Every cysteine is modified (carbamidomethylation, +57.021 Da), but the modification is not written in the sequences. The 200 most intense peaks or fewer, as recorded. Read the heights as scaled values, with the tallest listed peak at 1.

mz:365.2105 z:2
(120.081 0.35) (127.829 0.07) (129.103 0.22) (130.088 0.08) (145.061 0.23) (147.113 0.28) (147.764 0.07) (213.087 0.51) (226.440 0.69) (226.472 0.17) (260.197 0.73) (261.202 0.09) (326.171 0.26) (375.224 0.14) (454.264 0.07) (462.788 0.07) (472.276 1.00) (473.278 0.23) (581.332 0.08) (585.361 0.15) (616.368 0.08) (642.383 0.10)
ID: SGLPDLK - 0.99
Modifications: none; Theoretical neutral mass: 728.4069 Da; Share of listed intensity explained: 72%; Backbone bonds with an ion: 6 of 6; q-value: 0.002; Protein: Biglycan (BGN, P21810); Organism: Homo sapiens; Termini: one end was not made by the enzyme
Fragment assignments:
147.113 → y1
260.197 → y2
375.224 → y3
472.276 → y4
585.361 → y5
642.383 → y6
145.061 → b2
129.103 → y1-H2O
130.088 → y1-NH3
454.264 → y4-H2O
213.087 → int. PD
326.171 → int. LPD
261.202 → y2 iso1
473.278 → y4 iso1

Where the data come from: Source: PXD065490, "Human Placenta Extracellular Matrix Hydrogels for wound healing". Sample origin: Homo sapiens. Recorded for this sample: material: decellularized placental extracellular matrix. Protease for the digest: trypsin. Measured on Orbitrap Exploris 480.